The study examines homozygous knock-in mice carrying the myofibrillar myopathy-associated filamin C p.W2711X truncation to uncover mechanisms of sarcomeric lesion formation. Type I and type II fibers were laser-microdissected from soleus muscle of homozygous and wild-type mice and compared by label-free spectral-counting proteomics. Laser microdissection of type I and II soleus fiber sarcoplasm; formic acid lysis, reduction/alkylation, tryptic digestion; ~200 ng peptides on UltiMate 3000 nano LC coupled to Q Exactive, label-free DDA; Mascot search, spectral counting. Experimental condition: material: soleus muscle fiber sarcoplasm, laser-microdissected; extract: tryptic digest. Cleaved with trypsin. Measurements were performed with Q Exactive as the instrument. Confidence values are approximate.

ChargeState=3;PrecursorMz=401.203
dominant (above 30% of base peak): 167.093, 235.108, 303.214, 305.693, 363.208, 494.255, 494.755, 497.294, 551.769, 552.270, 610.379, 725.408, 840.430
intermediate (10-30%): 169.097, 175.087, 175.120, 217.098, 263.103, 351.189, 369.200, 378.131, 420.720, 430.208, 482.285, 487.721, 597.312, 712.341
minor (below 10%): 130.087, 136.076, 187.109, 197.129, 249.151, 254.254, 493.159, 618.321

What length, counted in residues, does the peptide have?
Number of residues: 9.

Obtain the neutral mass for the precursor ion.
It is 1200.587 Da, since (m/z − 1.00728) × 3 gives that value.

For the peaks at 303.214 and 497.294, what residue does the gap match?
For a gap of 194.080, the match is histidine (H) with carbamidomethylation, with residue mass 194.080.

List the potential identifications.
VDFDDIH(cam)RK - 0.90

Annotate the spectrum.
130.087 (y1-NH3), 187.109 (a2), 235.108 (DF-CO internal), 249.151 (y3(2+)), 263.103 (DF internal), 303.214 (y2), 305.693 (y4(2+)), 351.189 (H(cam)R internal), 363.208 (y5(2+)), 378.131 (DFD internal), 420.720 (y6(2+)), 493.159 (DFDD internal), 494.255 (y7(2+)), 497.294 (y3), 551.769 (y8(2+)), 610.379 (y4), 725.408 (y5), 840.430 (y6)